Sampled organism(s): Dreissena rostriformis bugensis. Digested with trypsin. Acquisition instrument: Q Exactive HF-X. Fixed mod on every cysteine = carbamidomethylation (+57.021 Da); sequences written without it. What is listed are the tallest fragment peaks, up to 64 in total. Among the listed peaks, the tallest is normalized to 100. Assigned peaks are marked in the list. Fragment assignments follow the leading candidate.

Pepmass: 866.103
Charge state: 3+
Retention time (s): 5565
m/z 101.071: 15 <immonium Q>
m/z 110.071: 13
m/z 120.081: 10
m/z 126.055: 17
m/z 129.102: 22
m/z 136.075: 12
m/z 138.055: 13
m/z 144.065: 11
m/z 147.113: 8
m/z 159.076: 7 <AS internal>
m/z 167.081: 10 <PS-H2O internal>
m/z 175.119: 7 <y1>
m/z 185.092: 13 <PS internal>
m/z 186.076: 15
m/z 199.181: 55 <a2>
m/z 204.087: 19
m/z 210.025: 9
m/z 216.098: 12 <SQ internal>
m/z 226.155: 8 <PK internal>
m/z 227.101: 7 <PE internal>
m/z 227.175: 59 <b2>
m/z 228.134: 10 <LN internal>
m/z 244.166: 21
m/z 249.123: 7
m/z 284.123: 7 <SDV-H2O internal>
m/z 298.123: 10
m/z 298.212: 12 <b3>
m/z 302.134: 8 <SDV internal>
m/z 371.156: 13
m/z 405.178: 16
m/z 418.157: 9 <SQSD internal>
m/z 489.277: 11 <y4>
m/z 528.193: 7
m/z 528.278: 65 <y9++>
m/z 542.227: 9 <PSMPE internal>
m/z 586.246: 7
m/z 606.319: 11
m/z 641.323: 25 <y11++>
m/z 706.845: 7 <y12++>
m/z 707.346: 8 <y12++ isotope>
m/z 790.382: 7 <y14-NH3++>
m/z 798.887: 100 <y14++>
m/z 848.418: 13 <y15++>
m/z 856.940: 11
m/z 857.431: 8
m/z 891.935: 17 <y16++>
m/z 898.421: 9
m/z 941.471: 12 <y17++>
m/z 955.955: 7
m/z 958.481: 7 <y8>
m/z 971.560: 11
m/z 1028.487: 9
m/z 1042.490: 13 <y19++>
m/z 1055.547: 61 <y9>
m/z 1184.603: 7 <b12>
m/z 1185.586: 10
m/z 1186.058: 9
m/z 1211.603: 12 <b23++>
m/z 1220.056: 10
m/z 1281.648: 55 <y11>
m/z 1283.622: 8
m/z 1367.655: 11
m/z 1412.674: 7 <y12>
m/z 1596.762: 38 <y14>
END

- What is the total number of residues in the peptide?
  It contains 24 residues.

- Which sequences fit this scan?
  LLASQSDVSVPSMPEPPKEDLNSR
Est. probability: 99%
Not ruled out: none in contention